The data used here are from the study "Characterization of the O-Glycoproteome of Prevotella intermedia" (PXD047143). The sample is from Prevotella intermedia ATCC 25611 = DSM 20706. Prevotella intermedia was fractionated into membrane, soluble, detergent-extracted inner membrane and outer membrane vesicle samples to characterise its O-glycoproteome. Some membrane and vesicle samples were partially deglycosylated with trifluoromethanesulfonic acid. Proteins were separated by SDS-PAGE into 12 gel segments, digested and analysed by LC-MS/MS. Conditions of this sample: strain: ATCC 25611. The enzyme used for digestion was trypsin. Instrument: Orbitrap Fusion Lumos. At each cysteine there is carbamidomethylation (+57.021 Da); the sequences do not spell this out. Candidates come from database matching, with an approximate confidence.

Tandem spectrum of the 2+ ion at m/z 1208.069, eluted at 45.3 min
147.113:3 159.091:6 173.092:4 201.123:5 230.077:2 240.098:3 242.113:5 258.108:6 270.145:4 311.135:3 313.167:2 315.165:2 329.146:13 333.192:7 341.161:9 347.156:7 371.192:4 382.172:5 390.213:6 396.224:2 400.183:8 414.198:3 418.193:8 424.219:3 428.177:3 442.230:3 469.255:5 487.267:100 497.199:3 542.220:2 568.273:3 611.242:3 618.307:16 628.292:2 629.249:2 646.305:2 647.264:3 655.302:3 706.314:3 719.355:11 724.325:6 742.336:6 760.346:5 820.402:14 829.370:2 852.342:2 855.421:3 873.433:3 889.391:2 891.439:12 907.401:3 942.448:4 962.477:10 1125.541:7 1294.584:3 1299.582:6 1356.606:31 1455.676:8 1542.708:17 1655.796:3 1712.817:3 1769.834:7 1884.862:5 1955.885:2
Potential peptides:
  ITSTAADGGLSVGCYAATTMPGWK (90%)
Mods: only the fixed ones
Chemical formula: C104H163N27O35S2
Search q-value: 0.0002
Observed mass: 2414.123 Da
Explained peaks:
147.113 3 y1
159.091 6 W immonium
173.092 4 int. TA
201.123 5 int. LS
230.077 2 int. DGG
240.098 3 ?
242.113 5 ?
258.108 6 int. AAD
270.145 4 ?
311.135 3 ?
313.167 2 ?
315.165 2 int. GGLS
329.146 13 ?
333.192 7 y2
341.161 9 int. PGW
347.156 7 ?
371.192 4 ?
382.172 5 ?
390.213 6 y3
396.224 2 ?
400.183 8 ?
414.198 3 ?
418.193 8 ?
424.219 3 ?
428.177 3 ?
442.230 3 ?
469.255 5 y4-H2O
487.267 100 y4
497.199 3 ?
542.220 2 ?
568.273 3 ?
611.242 3 ?
618.307 16 y5
628.292 2 ?
629.249 2 ?
646.305 2 ?
647.264 3 ?
655.302 3 ?
706.314 3 ?
719.355 11 y6
724.325 6 ?
742.336 6 ?
760.346 5 ?
820.402 14 y7
829.370 2 ?
852.342 2 ?
855.421 3 ?
873.433 3 y8-H2O
889.391 2 ?
891.439 12 y8
907.401 3 ?
942.448 4 ?
962.477 10 y9
1125.541 7 y10
1294.584 3 ?
1299.582 6 ?
1356.606 31 ?
1455.676 8 ?
1542.708 17 ?
1655.796 3 ?
1712.817 3 ?
1769.834 7 ?
1884.862 5 ?
1955.885 2 ?